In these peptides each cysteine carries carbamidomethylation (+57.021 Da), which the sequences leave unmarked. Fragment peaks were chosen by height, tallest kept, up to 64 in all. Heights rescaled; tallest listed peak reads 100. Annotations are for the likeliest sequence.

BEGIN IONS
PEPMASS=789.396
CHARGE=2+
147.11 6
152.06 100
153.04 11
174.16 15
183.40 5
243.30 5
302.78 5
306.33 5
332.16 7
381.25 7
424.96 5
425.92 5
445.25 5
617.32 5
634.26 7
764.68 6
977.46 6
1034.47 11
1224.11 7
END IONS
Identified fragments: y1 (147.11), y8 (977.46), y9 (1034.47), b3 (332.16), b4 (445.25)
Top hit: YPALVGPVEQDFDK
Confidence in the match: highly likely, 90%
Mods: none
Formula: C73H108N16O23
Monoisotopic mass: 1576.7773 Da
Bond coverage: 5 of 13
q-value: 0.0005
Source protein: PAN domain protein (noah-2, Q9XUE5)
Observed mass: 1576.777 Da
Stretches of unproven order: Y1-A3, P7-D13

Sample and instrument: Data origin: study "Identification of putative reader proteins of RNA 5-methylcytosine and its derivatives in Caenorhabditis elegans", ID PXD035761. Biological source: Caenorhabditis elegans. The sample: material: whole worm lysate, RNA bait pulldown; time: gravid adult; medium: NGM plates with E. coli HB101. Digestion protease: trypsin. For these measurements the instrument was Q Exactive. Processing: isotope clusters collapsed and converted to charge 1; other peaks left as measured.